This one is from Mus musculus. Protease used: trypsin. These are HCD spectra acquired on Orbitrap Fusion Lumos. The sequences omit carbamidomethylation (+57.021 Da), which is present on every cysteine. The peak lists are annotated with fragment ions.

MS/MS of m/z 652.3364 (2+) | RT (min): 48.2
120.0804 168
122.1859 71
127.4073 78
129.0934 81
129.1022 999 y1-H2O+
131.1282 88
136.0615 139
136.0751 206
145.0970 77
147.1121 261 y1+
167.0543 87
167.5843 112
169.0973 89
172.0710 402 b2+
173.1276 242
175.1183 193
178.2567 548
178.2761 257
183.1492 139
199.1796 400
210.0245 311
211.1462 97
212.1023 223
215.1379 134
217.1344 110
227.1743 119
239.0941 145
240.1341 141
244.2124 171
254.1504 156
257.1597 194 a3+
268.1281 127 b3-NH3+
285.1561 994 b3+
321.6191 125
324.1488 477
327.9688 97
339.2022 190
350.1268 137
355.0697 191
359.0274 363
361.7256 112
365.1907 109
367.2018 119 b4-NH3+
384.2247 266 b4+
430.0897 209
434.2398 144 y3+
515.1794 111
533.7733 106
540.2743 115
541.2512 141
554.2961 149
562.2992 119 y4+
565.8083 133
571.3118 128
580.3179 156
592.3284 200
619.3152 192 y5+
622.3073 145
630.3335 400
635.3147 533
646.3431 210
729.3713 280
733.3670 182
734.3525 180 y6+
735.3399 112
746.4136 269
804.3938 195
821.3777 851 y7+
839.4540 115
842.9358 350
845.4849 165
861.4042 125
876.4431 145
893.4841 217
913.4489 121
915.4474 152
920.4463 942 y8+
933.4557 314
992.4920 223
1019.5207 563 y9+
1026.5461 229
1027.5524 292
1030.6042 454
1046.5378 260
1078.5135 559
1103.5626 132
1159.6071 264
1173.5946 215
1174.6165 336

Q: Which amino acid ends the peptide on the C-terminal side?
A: Lysine, i.e. K.

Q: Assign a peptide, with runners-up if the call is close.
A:
1. NGLVVSN[Deamidated]GQTWK [0.95]

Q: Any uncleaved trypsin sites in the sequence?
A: Zero missed sites.

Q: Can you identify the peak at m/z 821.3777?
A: m/z 821.3777 = y7+; the last 7 residues (SNGQTWK), charge 1+.

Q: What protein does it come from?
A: Cytochrome P450 2J5 (Cyp2j5, O54749), residues 124 to 135.